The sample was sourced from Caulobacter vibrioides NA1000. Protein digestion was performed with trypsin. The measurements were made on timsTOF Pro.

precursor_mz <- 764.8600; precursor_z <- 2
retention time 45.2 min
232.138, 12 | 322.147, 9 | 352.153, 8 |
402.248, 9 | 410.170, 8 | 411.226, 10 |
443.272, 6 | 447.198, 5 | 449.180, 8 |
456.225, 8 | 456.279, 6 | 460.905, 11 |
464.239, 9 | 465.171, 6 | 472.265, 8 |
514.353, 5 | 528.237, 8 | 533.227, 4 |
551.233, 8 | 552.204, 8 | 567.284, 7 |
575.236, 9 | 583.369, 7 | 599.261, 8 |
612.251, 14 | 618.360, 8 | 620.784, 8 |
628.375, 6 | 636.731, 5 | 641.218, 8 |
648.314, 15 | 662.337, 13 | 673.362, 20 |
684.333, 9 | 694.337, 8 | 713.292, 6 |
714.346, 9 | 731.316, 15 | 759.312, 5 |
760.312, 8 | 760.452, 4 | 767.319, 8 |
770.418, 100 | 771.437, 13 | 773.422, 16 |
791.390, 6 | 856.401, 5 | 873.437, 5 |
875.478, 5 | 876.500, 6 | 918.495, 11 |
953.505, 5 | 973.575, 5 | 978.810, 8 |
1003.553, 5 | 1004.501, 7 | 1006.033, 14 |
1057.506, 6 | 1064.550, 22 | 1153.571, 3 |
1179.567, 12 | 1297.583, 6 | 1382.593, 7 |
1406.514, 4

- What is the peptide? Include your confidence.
  YWDFFPAAEGLGR
Confidence: secure, 99%
Close rivals: none found

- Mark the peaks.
  232.138: y2
402.248: y4
410.170: int(DFF)
449.180: int(WDF)
465.171: b3
612.251: b4
673.362: y7
731.316: a5
759.312: b5
770.418: y8
1064.550: y10
1179.567: y11
1297.583: b11

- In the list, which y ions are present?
  y2, y4, y7, y8, y10 and y11.

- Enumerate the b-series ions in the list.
  b3, b4, b5 and b11.